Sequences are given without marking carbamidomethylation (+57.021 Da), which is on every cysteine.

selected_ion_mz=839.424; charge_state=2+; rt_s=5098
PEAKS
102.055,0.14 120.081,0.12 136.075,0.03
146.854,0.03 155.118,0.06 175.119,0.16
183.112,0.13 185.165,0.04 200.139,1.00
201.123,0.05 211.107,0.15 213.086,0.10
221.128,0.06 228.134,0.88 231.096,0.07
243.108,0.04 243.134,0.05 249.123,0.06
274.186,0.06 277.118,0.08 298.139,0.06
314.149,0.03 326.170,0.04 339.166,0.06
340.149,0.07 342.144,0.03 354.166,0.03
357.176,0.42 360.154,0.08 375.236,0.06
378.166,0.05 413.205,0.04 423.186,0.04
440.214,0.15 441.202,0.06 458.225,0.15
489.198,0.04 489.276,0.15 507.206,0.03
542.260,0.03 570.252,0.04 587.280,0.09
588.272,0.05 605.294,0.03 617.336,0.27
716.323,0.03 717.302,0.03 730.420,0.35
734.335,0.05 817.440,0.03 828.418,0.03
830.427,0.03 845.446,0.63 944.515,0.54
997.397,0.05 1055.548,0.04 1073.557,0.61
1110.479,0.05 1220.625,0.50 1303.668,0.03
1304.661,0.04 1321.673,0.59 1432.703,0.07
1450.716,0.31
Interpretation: NLETFEVDIQNTVR
Est. probability: 0.99
Mods: none
Formula: C72H116N20O26
Calculated mass: 1676.8370 Da
Bonds covered: 12 of 13
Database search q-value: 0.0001
Observed mass: 1676.833 Da
Order taken from the database: N1-L2
Explained peaks: 200.139 a2, 228.134 b2, 845.446 y7, 1073.557 y9, 1321.673 y11, 944.515 y8, 1220.625 y10, 357.176 b3, 730.420 y6, 1450.716 y12, 617.336 y5, 175.119 y1, 440.214 b4-H2O, 458.225 b4, 211.107 b2-NH3, 489.276 y4, 102.055 immonium E, 183.112 int TV-H2O, 120.081 immonium F, 213.086 int ET-H2O, 587.280 b5-H2O, 277.118 int FE, 360.154 int ETF-H2O, 1432.703 y12-H2O, 340.149 b3-NH3, 231.096 int ET, 375.236 y3, 441.202 b4-NH3, 249.123 int TF, 339.166 b3-H2O, 221.128 int TF-CO, 274.186 y2, 734.335 b6, 243.134 int LE, 378.166 int ETF, 201.123 int TV, 588.272 b5-NH3, 1055.548 y9-H2O, 243.108 int QN, 1304.661 y11-H2O+i, 716.323 b6-H2O, 605.294 b5, 830.427 precursor-H2O^2, 828.418 y7-NH3, 717.302 b6-NH3, 1303.668 y11-H2O, 507.206 int ETFE

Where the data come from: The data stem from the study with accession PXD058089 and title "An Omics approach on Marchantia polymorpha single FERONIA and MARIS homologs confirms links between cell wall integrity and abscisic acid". The biological source of the sample is Marchantia polymorpha. The sample: run type: fraction series; material: thallus with rhizoids; pooled conditions: Tak-1, Tak-2, Mpfer-1, Mpmri-1; extract: strong cation exchange fractionation; fraction: SCX fraction 7. The digestion used trypsin. These are HCD spectra acquired on Q Exactive Plus.